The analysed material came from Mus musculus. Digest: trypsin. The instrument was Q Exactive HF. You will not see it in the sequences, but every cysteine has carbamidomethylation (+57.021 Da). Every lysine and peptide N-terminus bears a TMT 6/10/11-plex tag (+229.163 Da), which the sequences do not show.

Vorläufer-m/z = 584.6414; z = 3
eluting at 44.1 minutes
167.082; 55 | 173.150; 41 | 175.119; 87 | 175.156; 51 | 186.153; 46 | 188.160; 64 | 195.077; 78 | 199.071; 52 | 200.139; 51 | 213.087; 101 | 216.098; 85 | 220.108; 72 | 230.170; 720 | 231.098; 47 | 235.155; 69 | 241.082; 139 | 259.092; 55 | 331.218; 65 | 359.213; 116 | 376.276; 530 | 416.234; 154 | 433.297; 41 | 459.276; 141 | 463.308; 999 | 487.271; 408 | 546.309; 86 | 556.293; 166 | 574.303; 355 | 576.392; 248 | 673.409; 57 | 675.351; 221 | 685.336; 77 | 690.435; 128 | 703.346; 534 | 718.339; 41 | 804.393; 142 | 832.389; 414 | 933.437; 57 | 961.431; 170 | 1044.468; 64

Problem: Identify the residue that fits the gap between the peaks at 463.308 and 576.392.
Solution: Gap: 113.084 | Match: leucine or isoleucine (L/I) | Residue mass: 113.084

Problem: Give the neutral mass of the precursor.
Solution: Mass (neutral) 1750.902 Da, computed as (m/z − 1.00728) × 3.

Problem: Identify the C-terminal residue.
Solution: That is lysine (K).

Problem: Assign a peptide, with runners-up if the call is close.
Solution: {"EGASEEETNLSK": 0.99}

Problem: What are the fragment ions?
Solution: y1 (376.28); y2 (463.31); y3 (576.39); y4 (690.44); b1 (359.21); b2 (416.23); b3 (487.27); b4 (574.30); b5 (703.35); b6 (832.39); b7 (961.43); y4-NH3 (673.41); b4-H2O (556.29); b5-H2O (685.34); b8-H2O (1044.47); a1 (331.22); a3 (459.28); a4 (546.31); a5 (675.35); a6 (804.39); a7 (933.44); internal ET-H2O (213.09); internal TN (216.10); internal ET (231.10); internal EE-H2O (241.08); internal EE (259.09); whole tag (230.17)